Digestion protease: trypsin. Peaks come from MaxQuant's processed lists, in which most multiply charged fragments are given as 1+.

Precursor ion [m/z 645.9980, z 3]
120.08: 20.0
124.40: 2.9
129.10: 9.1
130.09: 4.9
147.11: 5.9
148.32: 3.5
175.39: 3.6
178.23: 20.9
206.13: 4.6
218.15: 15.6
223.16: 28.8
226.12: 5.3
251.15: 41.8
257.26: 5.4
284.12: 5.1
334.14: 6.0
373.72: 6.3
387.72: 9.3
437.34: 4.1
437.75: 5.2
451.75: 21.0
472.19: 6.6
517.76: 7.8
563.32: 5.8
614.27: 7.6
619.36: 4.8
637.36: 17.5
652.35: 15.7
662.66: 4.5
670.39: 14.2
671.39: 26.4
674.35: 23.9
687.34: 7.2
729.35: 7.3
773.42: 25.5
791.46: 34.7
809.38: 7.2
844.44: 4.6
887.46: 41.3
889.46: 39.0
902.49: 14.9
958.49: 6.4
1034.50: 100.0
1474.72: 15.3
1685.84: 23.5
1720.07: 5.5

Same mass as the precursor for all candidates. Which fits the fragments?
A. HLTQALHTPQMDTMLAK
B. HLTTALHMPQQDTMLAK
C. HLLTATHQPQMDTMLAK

Candidate C. b and y ions with a match: 12 for A, 9 for B and 14 for C.

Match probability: 99%
Fragment assignments:
* 129.10 = y1-H2O
* 130.09 = y1-NH3
* 147.11 = y1
* 218.15 = y2
* 223.16 = a2
* 226.12 = int QP
* 251.15 = b2
* 387.72 = b7++
* 451.75 = b8++
* 517.76 = y9++
* 563.32 = y5
* 619.36 = b6-H2O
* 637.36 = b6
* 687.34 = b12++
* 729.35 = b13-NH3++
* 809.38 = y7
* 902.49 = b8
* 1034.50 = y9
* 1474.72 = b13
* 1685.84 = y15